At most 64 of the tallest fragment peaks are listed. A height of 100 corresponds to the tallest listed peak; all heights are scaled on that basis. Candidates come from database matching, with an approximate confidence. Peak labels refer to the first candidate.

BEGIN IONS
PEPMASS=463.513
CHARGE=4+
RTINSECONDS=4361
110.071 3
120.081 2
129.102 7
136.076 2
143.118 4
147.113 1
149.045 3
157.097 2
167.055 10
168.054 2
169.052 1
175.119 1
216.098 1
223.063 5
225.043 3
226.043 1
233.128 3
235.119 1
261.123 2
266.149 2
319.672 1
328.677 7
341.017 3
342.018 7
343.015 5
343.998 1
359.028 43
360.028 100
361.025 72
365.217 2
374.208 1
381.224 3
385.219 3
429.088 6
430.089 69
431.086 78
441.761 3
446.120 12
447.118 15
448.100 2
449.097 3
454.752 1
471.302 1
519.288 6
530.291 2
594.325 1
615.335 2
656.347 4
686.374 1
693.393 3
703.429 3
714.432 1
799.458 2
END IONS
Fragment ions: 110.071 [Imm-H] | 129.102 [y1-H2O] | 136.076 [Imm-Y] | 147.113 [y1] | 216.098 [b2] | 381.224 [y3] | 530.291 [y9++] | 594.325 [b6] | 615.335 [y5] | 686.374 [y6] | 693.393 [b7] | 799.458 [y7]
Top candidate: SQLPPAVVPYLAPHPHK, probability 0.90
Mods: none; Molecular formula: C88H135N23O21; Monoisotopic mass: 1850.0203 Da; Matched intensity: 6%; Bond coverage: 9 of 16; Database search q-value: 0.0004; Stretches of unproven order: S1-Q2, L3-A6, P9-Y10, P13-H14, P15-H16

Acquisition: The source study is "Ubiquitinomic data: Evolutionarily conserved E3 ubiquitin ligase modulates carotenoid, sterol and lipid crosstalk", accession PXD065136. The sample under study is from Phaffia rhodozyma. For digestion, trypsin was used. Acquired on Q Exactive HF-X with HCD.